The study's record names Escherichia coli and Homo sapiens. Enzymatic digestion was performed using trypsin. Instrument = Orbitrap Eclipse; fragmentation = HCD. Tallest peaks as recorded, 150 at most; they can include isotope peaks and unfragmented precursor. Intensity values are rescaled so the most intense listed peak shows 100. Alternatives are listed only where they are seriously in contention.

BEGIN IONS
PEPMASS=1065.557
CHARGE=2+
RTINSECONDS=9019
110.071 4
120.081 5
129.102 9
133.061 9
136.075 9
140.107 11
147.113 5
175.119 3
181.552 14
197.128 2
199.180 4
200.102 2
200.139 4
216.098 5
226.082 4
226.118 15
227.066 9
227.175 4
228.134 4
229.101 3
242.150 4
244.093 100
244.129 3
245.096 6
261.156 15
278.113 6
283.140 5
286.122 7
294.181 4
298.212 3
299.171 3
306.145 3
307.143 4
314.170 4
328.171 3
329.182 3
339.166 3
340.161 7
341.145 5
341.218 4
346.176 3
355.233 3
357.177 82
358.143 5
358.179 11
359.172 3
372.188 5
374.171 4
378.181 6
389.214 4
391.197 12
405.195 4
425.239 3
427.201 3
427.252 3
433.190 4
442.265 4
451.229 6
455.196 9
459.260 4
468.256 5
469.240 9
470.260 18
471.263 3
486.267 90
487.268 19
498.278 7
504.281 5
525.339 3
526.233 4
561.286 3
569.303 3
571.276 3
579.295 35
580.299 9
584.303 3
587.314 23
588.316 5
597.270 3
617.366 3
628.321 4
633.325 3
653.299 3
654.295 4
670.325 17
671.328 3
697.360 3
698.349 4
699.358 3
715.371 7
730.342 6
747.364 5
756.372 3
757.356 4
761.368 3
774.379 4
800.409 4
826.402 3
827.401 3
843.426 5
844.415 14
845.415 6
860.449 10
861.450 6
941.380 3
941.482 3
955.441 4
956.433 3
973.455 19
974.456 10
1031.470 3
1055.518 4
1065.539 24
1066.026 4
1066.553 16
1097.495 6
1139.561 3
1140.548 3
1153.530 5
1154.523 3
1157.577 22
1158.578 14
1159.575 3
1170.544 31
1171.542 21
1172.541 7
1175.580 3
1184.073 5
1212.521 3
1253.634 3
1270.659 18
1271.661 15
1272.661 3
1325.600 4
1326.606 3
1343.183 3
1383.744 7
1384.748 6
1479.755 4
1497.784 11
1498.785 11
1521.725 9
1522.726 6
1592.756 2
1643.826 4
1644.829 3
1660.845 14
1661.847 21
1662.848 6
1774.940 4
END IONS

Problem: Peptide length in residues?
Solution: Number of residues: 17.

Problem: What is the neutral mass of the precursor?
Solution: The m/z less the proton mass (1.00728), all multiplied by 2, is 2129.099 Da.

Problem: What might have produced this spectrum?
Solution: DQLIYNLLK[+56.0262]EEQTPQNK
Confidence: 0.90
Competing matches: none in contention

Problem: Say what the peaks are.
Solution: 147.113 y1, 261.156 y2, 389.214 y3, 486.267 y4, 587.314 y5, 715.371 y6, 844.415 y7, 973.455 y8, 1157.577 y9, 579.295 y9²⁺, 1270.659 y10, 1383.744 y11, 1497.784 y12, 1660.845 y13, 244.093 b2, 357.177 b3, 470.260 b4, 633.325 b5, 747.364 b6, 860.449 b7, 129.102 y1-H2O, 244.129 y2-NH3, 372.188 y3-NH3, 468.256 y4-H2O, 469.240 y4-NH3, 569.303 y5-H2O, 697.360 y6-H2O, 698.349 y6-NH3, 826.402 y7-H2O, 955.441 y8-H2O, 956.433 y8-NH3, 1139.561 y9-H2O, 1140.548 y9-NH3, 1253.634 y10-NH3, 1643.826 y13-NH3, 226.082 b2-H2O, 227.066 b2-NH3, 339.166 b3-H2O, 730.342 b6-NH3, 843.426 b7-NH3, 216.098 a2, 329.182 a3, 442.265 a4, 199.180 internal LI-CO, 200.139 internal NL-CO, 226.118 internal PQ, 227.175 internal LI, 228.134 internal NL, 242.150 internal QL, 278.113 internal YN, 298.212 internal LK[+56.0262], 314.170 internal K[+56.0262]E, 340.161 internal PQN, 341.218 internal NLL, 355.233 internal QLI, 391.197 internal IYN, 427.252 internal LK[+56.0262]E, 504.281 internal LIYN, 525.339 internal NLLK[+56.0262], 571.276 internal K[+56.0262]EEQ, 136.075 imm Y, 245.096 b2 M+1, 358.179 b3 M+1, 471.263 b4 M+1, 487.268 y4 M+1, 588.316 y5 M+1, 699.358 y6-NH3 M+1, 827.401 y7-H2O M+1, 845.415 y7 M+1, 861.450 b7 M+1, 974.456 y8 M+1, 1158.578 y9 M+1, 1159.575 y9 M+2, 1271.661 y10 M+1, 1272.661 y10 M+2, 1384.748 y11 M+1, 1498.785 y12 M+1, 1644.829 y13-NH3 M+1, 1661.847 y13 M+1, 1662.848 y13 M+2